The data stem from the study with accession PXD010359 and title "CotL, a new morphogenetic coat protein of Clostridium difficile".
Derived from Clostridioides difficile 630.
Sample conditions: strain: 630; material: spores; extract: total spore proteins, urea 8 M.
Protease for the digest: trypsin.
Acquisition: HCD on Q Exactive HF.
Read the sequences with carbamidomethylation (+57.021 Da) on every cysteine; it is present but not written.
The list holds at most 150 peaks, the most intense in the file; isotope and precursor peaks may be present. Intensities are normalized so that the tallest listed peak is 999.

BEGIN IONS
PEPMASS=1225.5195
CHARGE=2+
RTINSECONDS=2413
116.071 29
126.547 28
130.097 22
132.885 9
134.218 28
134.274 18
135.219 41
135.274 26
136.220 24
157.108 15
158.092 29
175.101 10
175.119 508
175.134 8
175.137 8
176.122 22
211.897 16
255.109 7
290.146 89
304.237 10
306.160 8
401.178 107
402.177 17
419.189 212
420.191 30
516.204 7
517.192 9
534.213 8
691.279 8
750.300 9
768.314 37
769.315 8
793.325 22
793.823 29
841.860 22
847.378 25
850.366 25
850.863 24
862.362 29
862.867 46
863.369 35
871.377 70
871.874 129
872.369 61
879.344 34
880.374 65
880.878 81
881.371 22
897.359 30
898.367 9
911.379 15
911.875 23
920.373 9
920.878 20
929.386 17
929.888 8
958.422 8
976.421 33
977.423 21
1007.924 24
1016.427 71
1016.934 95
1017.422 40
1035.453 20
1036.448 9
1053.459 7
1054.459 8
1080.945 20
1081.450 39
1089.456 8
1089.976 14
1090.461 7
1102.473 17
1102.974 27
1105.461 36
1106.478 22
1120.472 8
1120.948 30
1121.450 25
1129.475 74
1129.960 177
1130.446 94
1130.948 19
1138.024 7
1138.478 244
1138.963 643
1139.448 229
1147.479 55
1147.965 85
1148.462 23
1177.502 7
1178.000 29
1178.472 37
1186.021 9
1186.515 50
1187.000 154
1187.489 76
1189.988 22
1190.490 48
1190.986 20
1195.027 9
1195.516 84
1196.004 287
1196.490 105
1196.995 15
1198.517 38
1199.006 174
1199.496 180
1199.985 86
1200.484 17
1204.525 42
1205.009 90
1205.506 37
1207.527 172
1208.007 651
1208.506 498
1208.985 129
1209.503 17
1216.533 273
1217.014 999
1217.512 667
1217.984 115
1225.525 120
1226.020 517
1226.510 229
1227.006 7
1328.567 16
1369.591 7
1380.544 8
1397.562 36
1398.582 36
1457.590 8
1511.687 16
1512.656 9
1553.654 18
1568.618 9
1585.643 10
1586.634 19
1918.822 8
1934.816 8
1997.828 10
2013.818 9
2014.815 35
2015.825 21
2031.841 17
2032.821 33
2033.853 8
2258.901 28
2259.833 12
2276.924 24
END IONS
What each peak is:
- 157.108: y1-H2O
- 158.092: y1-NH3
- 175.119: y1
- 176.122: y1 M+1
- 290.146: y2
- 306.160: a2
- 401.178: y3-H2O
- 419.189: y3
- 420.191: y3 M+1
- 516.204: y4-H2O
- 517.192: y4-NH3
- 534.213: y4
- 691.279: b5
- 750.300: y6-H2O
- 768.314: y6
- 769.315: y6 M+1
- 793.325: y12-H2O++
- 793.823: y12-NH3++
- 841.860: b12++
- 847.378: b6
- 871.377: y13-H2O++
- 871.874: y13-NH3++
- 872.369: y13-NH3++ M+1
- 879.344: y7-H2O
- 880.374: y13++
- 880.878: y13++ M+1
- 897.359: y7
- 898.367: y7 M+1
- 929.386: y14-NH3++
- 929.888: y14-NH3++ M+1
- 958.422: b7-H2O
- 976.421: b7
- 977.423: b7 M+1
- 1007.924: b15-NH3++
- 1016.427: b15++
- 1016.934: b15++ M+1
- 1035.453: y8-H2O
- 1036.448: y8-H2O M+1
- 1053.459: y8
- 1054.459: y8 M+1
- 1080.945: b16++
- 1081.450: b16++ M+1
- 1105.461: b8
- 1129.475: b17-H2O++
- 1129.960: b17-NH3++
- 1138.478: b17++
- 1216.533: precursor-H2O++
- 1217.014: precursor-NH3++
- 1217.512: precursor-NH3++ M+1
- 1380.544: b10-NH3
- 1397.562: b10
- 1457.590: y11-NH3
- 1553.654: b11
- 1585.643: y12-H2O
- 1586.634: y12-NH3
- 2013.818: b15-H2O
- 2014.815: b15-NH3
- 2015.825: b15-NH3 M+1
- 2031.841: b15
- 2258.901: b17-NH3
Best hit: WFQNDREEYEREAYDEDR [99%]
Precursor error: +1.5 ppm
Share of listed intensity explained: 43%
Bond coverage: 11 of 17